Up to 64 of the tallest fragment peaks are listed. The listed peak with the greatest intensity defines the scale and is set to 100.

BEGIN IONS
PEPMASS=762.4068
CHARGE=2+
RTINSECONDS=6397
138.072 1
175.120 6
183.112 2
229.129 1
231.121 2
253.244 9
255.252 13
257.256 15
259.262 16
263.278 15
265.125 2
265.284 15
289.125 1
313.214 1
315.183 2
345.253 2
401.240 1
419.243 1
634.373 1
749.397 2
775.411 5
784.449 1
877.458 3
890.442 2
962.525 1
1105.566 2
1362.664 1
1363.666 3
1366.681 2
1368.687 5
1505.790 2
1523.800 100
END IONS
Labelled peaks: 175.120 -> y1 | 419.243 -> y3 | 775.411 -> y6 | 890.442 -> y7 | 634.373 -> b3 | 749.397 -> b4 | 877.458 -> b5 | 1105.566 -> b7 | 1523.800 -> precursor
Plausible peptides:
1. [TMTpro]-SLEDQVEMLR (0.90)
Mods: a TMTpro tag on the N-terminus; Chemical formula: C58[13C]7H111N15[15N]2O22S; Share of listed intensity explained: 52%; Cleavages seen: 5 of 9; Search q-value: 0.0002; Precursor neutral mass: 1522.799 Da; Order taken from the database: S1-E3, V6-E7, M8-L9

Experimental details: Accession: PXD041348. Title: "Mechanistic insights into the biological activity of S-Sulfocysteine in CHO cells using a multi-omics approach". The sample analysed here came from Cricetulus griseus. Conditions of this sample: run type: fraction series; strain: CHO-K1 GS; material: cells; extract: tryptic peptides, high pH reversed-phase fraction; fraction: fraction 2. Digested with trypsin. Acquired on timsTOF Pro.